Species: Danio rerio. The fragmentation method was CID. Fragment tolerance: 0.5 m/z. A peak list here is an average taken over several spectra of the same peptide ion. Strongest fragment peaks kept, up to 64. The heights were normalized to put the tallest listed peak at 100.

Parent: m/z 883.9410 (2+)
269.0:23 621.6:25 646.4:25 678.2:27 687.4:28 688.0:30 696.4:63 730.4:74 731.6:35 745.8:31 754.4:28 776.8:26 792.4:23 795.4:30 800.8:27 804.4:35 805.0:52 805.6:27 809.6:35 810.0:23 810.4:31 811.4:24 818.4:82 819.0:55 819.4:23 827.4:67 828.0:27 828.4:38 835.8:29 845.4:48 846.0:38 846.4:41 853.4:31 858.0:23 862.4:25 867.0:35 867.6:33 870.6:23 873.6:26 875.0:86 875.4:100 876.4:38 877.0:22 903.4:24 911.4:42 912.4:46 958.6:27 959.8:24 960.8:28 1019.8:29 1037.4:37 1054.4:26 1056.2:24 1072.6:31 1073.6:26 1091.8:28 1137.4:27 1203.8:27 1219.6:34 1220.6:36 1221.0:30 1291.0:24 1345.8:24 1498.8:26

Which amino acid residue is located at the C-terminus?
Leucine or isoleucine (L/I)

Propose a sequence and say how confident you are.
FLDTAFNLDAFKDHI
Chance of being right: 99%

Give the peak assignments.
y12-H2O++ = 687.4 | y12++ = 696.4 | y6+ = 730.4 | y6+ isotope = 731.6 | b7-NH3+ = 792.4 | b14++ = 818.4 | y7+ = 845.4 | precursor-H2O++ = 875.4 | y8+ = 958.6 | b9+ = 1037.4 | y9+ = 1072.6 | y9+ isotope = 1073.6 | y10+ = 1219.6 | b13+ = 1498.8

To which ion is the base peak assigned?
The signal at m/z 875.4 is annotated precursor-H2O++: the whole peptide after loss of water.

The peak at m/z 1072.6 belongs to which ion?
The ion observed at m/z 1072.6 is y9+. It represents the last 9 residues (NLDAFKDHI), charge 1+.